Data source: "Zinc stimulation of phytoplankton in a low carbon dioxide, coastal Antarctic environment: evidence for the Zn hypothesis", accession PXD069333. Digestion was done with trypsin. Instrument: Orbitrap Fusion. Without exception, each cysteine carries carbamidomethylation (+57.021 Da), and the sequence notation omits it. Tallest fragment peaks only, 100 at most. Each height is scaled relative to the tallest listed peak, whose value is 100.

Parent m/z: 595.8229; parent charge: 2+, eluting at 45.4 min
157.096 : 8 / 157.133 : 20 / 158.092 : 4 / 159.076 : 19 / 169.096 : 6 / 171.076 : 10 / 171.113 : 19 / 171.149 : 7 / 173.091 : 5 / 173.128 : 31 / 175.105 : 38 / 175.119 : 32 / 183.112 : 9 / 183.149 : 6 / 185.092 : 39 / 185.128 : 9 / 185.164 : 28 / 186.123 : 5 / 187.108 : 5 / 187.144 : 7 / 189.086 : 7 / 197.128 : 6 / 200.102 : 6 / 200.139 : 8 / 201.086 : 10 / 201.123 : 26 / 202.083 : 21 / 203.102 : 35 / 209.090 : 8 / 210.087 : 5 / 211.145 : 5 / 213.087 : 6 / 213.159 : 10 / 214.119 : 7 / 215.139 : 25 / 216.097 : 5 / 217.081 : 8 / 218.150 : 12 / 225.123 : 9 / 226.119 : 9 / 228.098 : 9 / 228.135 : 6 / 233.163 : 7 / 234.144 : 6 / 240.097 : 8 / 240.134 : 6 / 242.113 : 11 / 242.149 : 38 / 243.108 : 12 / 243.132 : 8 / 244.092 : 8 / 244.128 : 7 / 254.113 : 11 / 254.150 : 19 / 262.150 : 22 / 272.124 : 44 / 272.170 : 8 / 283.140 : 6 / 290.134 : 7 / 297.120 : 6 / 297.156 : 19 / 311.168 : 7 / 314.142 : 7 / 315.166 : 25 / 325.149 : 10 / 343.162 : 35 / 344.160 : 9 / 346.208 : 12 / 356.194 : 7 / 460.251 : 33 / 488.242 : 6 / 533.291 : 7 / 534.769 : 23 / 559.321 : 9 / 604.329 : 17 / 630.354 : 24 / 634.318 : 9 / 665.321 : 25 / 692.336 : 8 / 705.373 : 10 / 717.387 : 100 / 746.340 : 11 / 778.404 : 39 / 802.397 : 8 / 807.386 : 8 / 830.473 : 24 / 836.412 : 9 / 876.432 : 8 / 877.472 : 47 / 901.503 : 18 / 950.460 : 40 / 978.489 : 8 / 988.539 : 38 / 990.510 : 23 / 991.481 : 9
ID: TTSAISAVNGAAK (confidence 99%)
Mods: none
Chemical formula: C49H87N15O19
Error: +0.8 ppm
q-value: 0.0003
Order not fixed by the main ion series: G10-A11, A12-K13
Fragment annotation: {"a2": 175.11, "b2-H2O": 185.09, "int. GAA": 200.10, "y2-H2O": 200.14, "y2-NH3": 201.12, "b2": 203.10, "y2": 218.15, "int. NGA": 243.11, "b3-H2O": 272.12, "b3": 290.13, "b4-H2O": 343.16, "y4": 346.21, "y5": 460.25, "y6": 559.32, "y7": 630.35, "y8": 717.39, "y9": 830.47, "y10": 901.50, "y11": 988.54}